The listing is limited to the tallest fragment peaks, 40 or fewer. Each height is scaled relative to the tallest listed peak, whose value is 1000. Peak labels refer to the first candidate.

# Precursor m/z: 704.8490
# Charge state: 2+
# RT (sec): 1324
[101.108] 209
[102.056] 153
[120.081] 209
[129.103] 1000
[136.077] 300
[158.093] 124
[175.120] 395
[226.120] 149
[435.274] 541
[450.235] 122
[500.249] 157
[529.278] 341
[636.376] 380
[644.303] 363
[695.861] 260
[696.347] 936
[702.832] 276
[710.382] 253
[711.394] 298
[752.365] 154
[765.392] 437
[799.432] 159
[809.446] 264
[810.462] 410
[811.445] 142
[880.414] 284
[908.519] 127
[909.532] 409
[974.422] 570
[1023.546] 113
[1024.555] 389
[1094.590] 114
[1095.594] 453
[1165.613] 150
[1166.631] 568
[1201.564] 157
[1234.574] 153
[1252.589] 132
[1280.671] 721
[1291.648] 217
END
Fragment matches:
ion	m/z
b10	974.422
y3	435.274
y7	765.392
y1	175.120
b6	644.303
b5	529.278
y8	880.414
immonium F	120.081
b12	1234.574
y12	1252.589
y1-NH3	158.093
Rank 1: RGSLDDSGADFLR (good)
Mods: none; Molecular formula: C58H93N19O22; Calculated mass: 1407.6743 Da; Error: +6.5 ppm; Share of listed intensity explained: 28%; Protein: diguanylate cyclase (C3Y92_01400, A0A4P6HGT9); Location: 350-362; Order not shown by the fragments: G2-D5, S7-D10, F11-L12
Probably co-isolated: KNAADVVFLSTSR/2 at m/z 704.39, with y4 450.235, b5 500.249, y6 710.382, y8 908.519, y9 1023.546, y10 1094.590

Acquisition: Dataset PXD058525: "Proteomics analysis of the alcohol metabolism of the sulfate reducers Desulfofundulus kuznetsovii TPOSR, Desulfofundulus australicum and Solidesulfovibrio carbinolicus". Recorded for this sample: material: cells; genotype: wild type; treatment: electron donor: ethanol; dose: 20 mM; medium: sulfate basal medium with cobalt and vitamin B12; time: mid-exponential phase. The proteins had been digested by trypsin. These are HCD spectra acquired on Orbitrap Exploris 480.